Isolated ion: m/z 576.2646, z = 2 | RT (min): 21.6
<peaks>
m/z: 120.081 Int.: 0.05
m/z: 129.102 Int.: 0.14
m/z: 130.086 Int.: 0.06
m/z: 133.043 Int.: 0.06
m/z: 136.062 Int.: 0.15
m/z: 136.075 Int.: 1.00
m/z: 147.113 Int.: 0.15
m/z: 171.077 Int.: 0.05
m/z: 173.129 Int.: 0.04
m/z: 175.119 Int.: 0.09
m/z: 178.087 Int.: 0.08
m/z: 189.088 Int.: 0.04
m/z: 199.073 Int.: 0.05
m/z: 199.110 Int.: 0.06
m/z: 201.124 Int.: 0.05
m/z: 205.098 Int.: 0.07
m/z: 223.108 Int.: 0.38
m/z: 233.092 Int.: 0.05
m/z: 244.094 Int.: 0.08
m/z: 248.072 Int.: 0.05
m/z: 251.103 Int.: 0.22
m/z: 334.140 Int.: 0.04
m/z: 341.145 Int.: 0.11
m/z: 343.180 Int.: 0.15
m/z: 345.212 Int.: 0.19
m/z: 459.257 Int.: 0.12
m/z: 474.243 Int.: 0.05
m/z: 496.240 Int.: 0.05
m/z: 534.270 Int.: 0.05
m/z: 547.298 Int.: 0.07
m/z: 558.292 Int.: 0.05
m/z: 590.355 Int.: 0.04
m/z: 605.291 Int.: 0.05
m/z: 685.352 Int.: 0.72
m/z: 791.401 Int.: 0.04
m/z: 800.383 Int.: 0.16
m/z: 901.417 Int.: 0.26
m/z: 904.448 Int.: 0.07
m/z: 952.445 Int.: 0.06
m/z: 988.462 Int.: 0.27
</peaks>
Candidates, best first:
  YSTDPENPTK: 99%
Intensity explained: 72%
Backbone bonds with an ion: 7 of 9
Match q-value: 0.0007
Annotation: 147.113: y1+ +K | 345.212: y3+ +PT | 459.257: y4+ +N | 685.352: y6+ +PE | 343.180: y6++ | 800.383: y7+ +D | 988.462: y9+ +ST | 251.103: b2+ +YS | 129.102: y1-H2O+ | 130.086: y1-NH3+ | 233.092: b2-H2O+ | 334.140: b3-H2O+ | 223.108: a2+ | 171.077: int. ST-H2O | 189.088: int. ST | 244.094: int. EN | 341.145: int. PEN | 136.075: immonium Y

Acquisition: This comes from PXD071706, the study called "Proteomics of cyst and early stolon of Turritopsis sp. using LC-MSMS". Proteins were digested with trypsin. MS/MS on LTQ Orbitrap, fragmentation by HCD.